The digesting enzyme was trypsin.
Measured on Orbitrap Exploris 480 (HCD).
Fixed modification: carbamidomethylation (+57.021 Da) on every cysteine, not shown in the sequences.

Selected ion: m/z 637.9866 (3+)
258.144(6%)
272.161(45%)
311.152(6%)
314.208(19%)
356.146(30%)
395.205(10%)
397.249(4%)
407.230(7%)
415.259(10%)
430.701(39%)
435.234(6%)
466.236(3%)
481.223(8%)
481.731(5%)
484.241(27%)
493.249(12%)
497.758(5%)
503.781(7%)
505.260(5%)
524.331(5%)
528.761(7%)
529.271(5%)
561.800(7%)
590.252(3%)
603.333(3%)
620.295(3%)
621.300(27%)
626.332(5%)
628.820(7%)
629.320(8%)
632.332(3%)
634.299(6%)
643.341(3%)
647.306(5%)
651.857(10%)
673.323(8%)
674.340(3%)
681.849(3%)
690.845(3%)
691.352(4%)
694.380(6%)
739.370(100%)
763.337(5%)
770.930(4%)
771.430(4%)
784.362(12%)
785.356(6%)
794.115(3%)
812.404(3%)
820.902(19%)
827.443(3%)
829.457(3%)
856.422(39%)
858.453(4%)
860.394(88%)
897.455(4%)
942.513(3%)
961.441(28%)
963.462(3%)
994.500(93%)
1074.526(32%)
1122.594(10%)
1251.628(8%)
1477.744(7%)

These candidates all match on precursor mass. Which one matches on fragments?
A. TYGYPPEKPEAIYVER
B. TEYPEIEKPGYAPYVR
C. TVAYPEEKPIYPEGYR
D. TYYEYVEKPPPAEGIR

Candidate C, TVAYPEEKPIYPEGYR.

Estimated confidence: high
Matched peaks: 395.205 is y3; 621.300 is y5; 311.152 is y5^2; 784.362 is y6; 897.455 is y7; 994.500 is y8; 497.758 is y8^2; 1122.594 is y9; 561.800 is y9^2; 1251.628 is y10; 690.845 is y11^2; 1477.744 is y12; 739.370 is y12^2; 820.902 is y13^2; 856.422 is y14^2; 272.161 is b3; 258.144 is int(EK); 356.146 is int(PEE); 484.241 is int(PEEK); 694.380 is int(PEEKPI); 691.352 is y11^2 M+1